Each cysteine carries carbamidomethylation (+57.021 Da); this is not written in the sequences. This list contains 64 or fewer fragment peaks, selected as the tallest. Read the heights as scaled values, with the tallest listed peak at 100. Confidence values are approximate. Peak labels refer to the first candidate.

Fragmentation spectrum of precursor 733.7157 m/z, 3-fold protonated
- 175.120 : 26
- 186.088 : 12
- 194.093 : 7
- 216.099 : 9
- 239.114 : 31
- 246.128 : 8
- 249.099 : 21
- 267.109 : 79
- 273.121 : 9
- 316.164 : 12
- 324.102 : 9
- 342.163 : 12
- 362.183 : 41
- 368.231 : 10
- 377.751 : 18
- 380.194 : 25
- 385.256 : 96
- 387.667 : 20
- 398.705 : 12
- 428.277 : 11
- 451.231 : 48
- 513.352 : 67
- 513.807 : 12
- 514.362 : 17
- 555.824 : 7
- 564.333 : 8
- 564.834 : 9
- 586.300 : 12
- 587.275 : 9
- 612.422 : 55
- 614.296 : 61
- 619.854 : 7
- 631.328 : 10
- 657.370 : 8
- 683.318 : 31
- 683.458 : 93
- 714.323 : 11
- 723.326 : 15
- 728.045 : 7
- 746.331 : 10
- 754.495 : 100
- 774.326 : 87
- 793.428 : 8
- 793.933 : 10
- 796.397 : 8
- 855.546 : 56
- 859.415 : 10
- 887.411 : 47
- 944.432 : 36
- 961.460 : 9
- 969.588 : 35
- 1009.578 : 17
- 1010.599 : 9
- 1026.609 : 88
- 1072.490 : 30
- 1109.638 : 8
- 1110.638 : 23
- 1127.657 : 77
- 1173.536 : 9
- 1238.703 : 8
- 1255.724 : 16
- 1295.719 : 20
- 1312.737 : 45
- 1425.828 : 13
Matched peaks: 175.120 y1; 186.088 internal GQ; 216.099 internal NT; 239.114 a2; 249.099 b2-18; 267.109 b2; 273.121 internal TGN; 324.102 internal YC; 362.183 b3-18; 368.231 y3-17; 377.751 y7^2; 380.194 b3; 385.256 y3; 387.667 b6^2; 428.277 y8^2; 451.231 b4; 513.352 y4; 513.807 y10^2; 555.824 y11-17^2; 564.333 y11^2; 564.834 y11^2 13C; 586.300 a5; 587.275 b10^2; 612.422 y5; 614.296 b5; 619.854 y12-17^2; 683.458 y6; 714.323 b13-18^2; 723.326 b13^2; 728.045 precursor-17^3; 746.331 a6; 754.495 y7; 774.326 b6; 793.428 y15^2; 793.933 y15^2 13C; 855.546 y8; 859.415 a7; 887.411 b7; 944.432 b8; 969.588 y9; 1009.578 y10-17; 1026.609 y10; 1072.490 b9; 1109.638 y11-18; 1110.638 y11-17; 1127.657 y11; 1173.536 b10; 1255.724 y12; 1295.719 y13-17; 1312.737 y13; 1425.828 y14
ID: HELAYCLGQTGNTAAVKPLR (prob. 99%)
PTMs: only the fixed ones | Calculated monoisotopic mass: 2198.1266 Da | Error: -0.6 ppm | Share of listed intensity explained: 91% | Taxon: Gibberella zeae | Neutral mass: 2198.125 Da | Residues the ladder does not order: H1-E2, P18-L19

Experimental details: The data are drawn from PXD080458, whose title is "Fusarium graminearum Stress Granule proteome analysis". The sample under study is from Fusarium graminearum. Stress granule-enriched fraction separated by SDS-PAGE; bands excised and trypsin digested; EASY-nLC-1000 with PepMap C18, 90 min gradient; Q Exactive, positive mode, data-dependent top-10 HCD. Recorded for this sample: extract: stress granule-enriched fraction. Digestion of the proteins employed trypsin. Which instrument? Q Exactive.